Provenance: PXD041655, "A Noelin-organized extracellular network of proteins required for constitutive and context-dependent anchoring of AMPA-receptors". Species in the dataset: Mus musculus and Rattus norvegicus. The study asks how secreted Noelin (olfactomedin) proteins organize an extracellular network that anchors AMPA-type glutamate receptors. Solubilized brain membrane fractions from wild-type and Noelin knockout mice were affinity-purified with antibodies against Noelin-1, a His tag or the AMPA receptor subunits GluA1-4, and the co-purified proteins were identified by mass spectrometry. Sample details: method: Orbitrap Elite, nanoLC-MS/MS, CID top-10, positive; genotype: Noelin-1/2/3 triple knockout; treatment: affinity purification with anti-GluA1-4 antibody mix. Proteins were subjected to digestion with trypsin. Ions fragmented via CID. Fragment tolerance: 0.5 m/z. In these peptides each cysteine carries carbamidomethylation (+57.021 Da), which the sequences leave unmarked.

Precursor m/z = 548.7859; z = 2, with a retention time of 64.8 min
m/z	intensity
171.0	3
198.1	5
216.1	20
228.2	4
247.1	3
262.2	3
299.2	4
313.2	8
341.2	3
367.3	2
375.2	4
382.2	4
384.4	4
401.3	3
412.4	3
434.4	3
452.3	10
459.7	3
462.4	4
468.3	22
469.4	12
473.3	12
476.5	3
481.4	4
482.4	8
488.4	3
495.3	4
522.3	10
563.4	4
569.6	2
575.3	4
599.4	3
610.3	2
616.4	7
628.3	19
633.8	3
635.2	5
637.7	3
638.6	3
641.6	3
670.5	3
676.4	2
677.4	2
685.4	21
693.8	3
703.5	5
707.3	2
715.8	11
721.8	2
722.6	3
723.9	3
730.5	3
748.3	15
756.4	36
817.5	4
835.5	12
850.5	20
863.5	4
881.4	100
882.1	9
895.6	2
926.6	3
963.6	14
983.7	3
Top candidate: SKPGVFSFLD (confidence 99%)
PTMs: none
Chemical formula: C52H77N11O15
Calculated mass: 1095.5601 Da
Intensity explained: 48%
Cleavages seen: 7 of 9
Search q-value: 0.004
Precursor neutral mass: 1095.557 Da
Specificity: one end was not made by the enzyme
Order not fixed by the main ion series: S1-K2, G4-V5
Interpreted peaks: y8 881.4, b7-H2O 685.4, b2 216.1, b8 850.5, y5 628.3, b9 963.6, b5-NH3 452.3, b3 313.2, b6 616.4, b2-H2O 198.1, b7 703.5, y8-H2O 863.5, y4 481.4, y2 247.1, b6-NH3 599.4, y5-H2O 610.3